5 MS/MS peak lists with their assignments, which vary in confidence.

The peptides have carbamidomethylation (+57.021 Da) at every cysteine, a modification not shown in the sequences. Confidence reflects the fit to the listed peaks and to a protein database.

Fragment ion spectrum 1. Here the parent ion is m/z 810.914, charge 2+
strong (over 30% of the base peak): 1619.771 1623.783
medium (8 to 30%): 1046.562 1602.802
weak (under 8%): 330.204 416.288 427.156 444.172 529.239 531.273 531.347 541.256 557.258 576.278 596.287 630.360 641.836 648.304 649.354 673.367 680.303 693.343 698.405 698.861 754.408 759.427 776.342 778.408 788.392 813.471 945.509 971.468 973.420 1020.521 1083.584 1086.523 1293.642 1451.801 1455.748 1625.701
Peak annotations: 531.347 y4+; 759.427 y6+ +NN; 945.509 y7+ +W; 1046.562 y8+ +T; 444.172 b5-H2O+; 557.258 b6-H2O+
Peptide: ASDTSITWNNLK[hydroxyisobutyryl]GK
Match confidence: 0.20
Other contenders: ASDTSITWNNLKGK[hydroxyisobutyryl] (confidence 0.15)
Positional isomers that this scan does not fully resolve.

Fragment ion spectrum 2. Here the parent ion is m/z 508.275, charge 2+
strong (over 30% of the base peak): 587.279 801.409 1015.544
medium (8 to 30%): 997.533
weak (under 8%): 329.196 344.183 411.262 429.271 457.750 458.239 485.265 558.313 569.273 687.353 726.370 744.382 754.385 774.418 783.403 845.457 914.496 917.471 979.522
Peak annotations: 329.196 y3+ +GPR; 458.239 y4+ +E; 587.279 y5+ +E; 801.409 y6+ +K[hydroxyisobutyryl]; 914.496 y7+ +L; 457.750 y7++; 429.271 b3+ +TLK[hydroxyisobutyryl]; 558.313 b4+ +E; 687.353 b5+ +E; 344.183 b5++; 744.382 b6+ +G; 569.273 y5-H2O+; 783.403 y6-H2O+; 411.262 b3-H2O+; 726.370 b6-H2O+; 1015.544 precursor+
Peptide: TLK[hydroxyisobutyryl]EEGPR
Match confidence: 0.90
PTMs: hydroxyisobutyrylation on K3
Elemental formula: C43H74N12O16

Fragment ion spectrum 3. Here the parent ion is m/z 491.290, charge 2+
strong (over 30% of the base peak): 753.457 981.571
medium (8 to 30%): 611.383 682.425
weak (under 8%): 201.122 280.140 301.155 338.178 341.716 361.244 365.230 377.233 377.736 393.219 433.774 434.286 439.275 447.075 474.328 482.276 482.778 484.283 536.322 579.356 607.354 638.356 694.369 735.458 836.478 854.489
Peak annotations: 361.244 y2+ +K[hydroxyisobutyryl]K; 474.328 y3+ +I; 611.383 y4+ +H; 682.425 y5+ +A; 341.716 y5++; 753.457 y6+ +A; 377.233 y6++; 433.774 y7++ +I; 201.122 a2+; 482.276 precursor-H2O++; 482.778 precursor-NH3++; 981.571 precursor+; 280.140 int AAH; 536.322 int AHIK[hydroxyisobutyryl]
Peptide: DIAAHIK[hydroxyisobutyryl]K
Match confidence: 0.80
Other contenders: DIAAHIKK[hydroxyisobutyryl] (confidence 0.05)
Positional isomers that this scan does not fully resolve.

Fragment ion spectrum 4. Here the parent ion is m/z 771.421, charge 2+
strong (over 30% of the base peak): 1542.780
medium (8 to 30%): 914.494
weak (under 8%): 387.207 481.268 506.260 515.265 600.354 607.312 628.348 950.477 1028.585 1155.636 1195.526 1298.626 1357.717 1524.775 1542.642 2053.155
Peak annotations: 914.494 y7+; 1155.636 y9+ +QL; 1357.717 y11+ +MA; 387.207 b4+; 515.265 b5+ +Q; 628.348 b6+ +L; 600.354 a6+
Peptide: AIMAQLPQEQK[hydroxyisobutyryl]AK
Match confidence: 0.30
Other contenders: AIMAQLPQEQKAK[hydroxyisobutyryl] (confidence 0.10)
Positional isomers that this scan does not fully resolve.

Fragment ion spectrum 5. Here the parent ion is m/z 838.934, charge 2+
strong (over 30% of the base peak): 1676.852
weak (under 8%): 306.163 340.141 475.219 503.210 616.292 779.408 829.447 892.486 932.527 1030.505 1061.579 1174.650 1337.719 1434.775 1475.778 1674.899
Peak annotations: 306.163 y2+ +MR; 932.527 y7+; 1061.579 y8+ +E; 1174.650 y9+ +L; 1337.719 y10+ +Y; 340.141 b3+ +MAH; 503.210 b4+ +Y; 616.292 b5+ +L; 1030.505 b8+ +EK[hydroxyisobutyryl]A; 1676.852 precursor+
Peptide: MAHYLEK[hydroxyisobutyryl]ALLDMR
Match confidence: 0.40

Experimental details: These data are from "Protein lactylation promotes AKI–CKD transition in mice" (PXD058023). Taxonomy: Mus musculus. Digestion was done with trypsin. Mass spectrometer: timsTOF Pro. The software merged each recognised isotope cluster into one peak at charge 1.